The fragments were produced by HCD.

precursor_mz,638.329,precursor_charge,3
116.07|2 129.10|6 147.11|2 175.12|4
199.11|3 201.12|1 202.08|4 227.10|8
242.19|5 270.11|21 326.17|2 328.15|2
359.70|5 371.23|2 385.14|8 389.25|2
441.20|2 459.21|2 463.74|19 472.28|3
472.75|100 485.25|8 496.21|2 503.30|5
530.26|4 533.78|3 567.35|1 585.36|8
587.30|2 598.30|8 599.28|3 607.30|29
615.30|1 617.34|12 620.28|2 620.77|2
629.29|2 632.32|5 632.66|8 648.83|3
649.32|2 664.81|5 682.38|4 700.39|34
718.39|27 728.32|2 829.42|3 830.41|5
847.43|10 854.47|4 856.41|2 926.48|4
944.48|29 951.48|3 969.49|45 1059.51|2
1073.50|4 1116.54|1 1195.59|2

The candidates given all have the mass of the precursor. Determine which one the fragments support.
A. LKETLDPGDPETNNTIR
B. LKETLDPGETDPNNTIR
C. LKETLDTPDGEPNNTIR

Answer: A

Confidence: 99%
Peak assignments:
175.12  y(1)
389.25  y(3)
503.30  y(4)
617.34  y(5)
718.39  y(6)
359.70  y(6)++
847.43  y(7)
944.48  y(8)
472.75  y(8)++
1059.51  y(9)
530.26  y(9)++
1116.54  y(10)
607.30  y(11)++
664.81  y(12)++
242.19  b(2)
371.23  b(3)
472.28  b(4)
585.36  b(5)
700.39  b(6)
854.47  b(8)
969.49  b(9)
485.25  b(9)++
533.78  b(10)++
1195.59  b(11)
598.30  b(11)++
829.42  y(7)-H2O
926.48  y(8)-H2O
463.74  y(8)-H2O++
567.35  b(5)-H2O
682.38  b(6)-H2O
951.48  b(9)-H2O
632.32  precursor-H2O+++
199.11  PE-CO internal
227.10  PE internal
270.11  DPG internal
326.17  LDP internal
328.15  PET internal
385.14  DPGD internal
459.21  ETLD internal
496.21  PGDPE internal
632.66  precursor-H2O+++ iso1